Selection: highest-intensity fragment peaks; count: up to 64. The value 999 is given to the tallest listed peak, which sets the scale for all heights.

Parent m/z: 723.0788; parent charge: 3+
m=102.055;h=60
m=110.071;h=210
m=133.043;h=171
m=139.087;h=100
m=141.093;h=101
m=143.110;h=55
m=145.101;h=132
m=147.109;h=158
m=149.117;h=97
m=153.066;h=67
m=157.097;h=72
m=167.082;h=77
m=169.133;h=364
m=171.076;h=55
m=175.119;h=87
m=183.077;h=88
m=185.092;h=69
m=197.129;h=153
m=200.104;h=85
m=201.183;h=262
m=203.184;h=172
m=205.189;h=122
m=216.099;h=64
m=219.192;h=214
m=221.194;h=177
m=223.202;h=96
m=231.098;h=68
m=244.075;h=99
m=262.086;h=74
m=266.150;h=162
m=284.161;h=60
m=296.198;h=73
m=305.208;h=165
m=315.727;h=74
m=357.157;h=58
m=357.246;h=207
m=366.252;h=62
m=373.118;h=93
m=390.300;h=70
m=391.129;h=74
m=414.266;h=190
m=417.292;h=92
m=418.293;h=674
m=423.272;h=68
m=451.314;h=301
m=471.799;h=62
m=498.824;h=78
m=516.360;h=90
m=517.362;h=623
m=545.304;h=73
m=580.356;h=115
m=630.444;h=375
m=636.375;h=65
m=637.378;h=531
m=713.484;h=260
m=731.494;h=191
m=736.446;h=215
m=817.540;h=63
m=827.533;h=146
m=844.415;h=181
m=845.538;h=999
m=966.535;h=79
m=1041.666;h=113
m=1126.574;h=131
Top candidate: [+304.2054]-IVLTNPVC[+57.0215]TEVGEK[+304.2054]
Confidence: 99%
Molecular formula: C81[13C]14H163N23[15N]2O29S
Matched intensity: 59%
Observed mass: 2166.215 Da
Residues whose order the peaks leave open: P6-V7, T9-E10
Ions assigned:
mz,ion
451.314,y1
580.356,y2
637.378,y3
736.446,y4
966.535,y6
1126.574,y7
418.293,b1
517.362,b2
630.444,b3
731.494,b4
845.538,b5
1041.666,b7
713.484,b4-H2O
827.533,b5-H2O
390.300,a1
817.540,a5
157.097,internal VG
169.133,internal PV-CO
197.129,internal PV
231.098,internal TE
244.075,internal C[+57.0215]T-H2O
262.086,internal C[+57.0215]T
357.157,internal PVC[+57.0215]
391.129,internal C[+57.0215]TE
102.055,E immonium
133.043,C(cam) immonium

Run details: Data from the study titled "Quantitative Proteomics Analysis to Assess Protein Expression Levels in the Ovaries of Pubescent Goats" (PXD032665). This one is from Capra hircus. Sample details: strain: Anhui white goat; material: ovary; itraq mix: prepubertal and pubertal ovaries. Proteolysis was carried out with trypsin. Data were collected on Q Exactive HF.